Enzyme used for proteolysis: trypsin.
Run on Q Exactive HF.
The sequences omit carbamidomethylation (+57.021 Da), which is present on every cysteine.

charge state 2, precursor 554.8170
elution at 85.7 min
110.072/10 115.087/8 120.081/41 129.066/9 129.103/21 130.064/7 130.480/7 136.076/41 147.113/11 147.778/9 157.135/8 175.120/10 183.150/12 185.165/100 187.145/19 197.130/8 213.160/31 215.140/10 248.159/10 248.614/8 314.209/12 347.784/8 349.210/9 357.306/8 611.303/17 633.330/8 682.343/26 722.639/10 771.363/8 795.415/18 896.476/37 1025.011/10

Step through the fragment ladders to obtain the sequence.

Neutral precursor mass: 1107.619 Da, from m/z 554.8170 at charge 2+.

y series, reading in from the C-terminus, initial value water plus a proton (19.018):
y1 147.113: +128.095 = K
y2 248.159: +101.046 = T
y3 349.210: +101.051 = T
y5 611.303: +262.093 = a gap consistent with D + F, or M + M
y6 682.343: +71.040 = A
y7 795.415: +113.072 = L/I
y8 896.476: +101.061 = T
Beyond the last y ion, up to the whole peptide (MH+): 212.15 = a gap consistent with L/I + V

Series: b; read from: N-terminus; start: a proton (1.007):
b2 213.160: +212.153 = a gap consistent with L/I + V
b3 314.209: +101.049 = T

From these steps alone: <gap 212.153>TLA<gap 262.093>TTK. L = Leu or Ile.

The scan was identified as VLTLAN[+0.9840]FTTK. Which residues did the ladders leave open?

The gap of 212.153 is VL, calculated 212.152.
The gap of 262.093 is N[+0.9840]F, calculated 262.095.
Total: 1107.618 Da calculated, 1107.619 Da from the precursor.

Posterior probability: 0.95
Peak assignments: 147.113 y1; 248.159 y2; 349.210 y3; 611.303 y5; 682.343 y6; 795.415 y7; 896.476 y8; 213.160 b2; 314.209 b3; 129.103 y1-18; 185.165 a2; 187.145 internal LT-28; 197.130 internal LT-18; 215.140 internal LT; 120.081 imm. F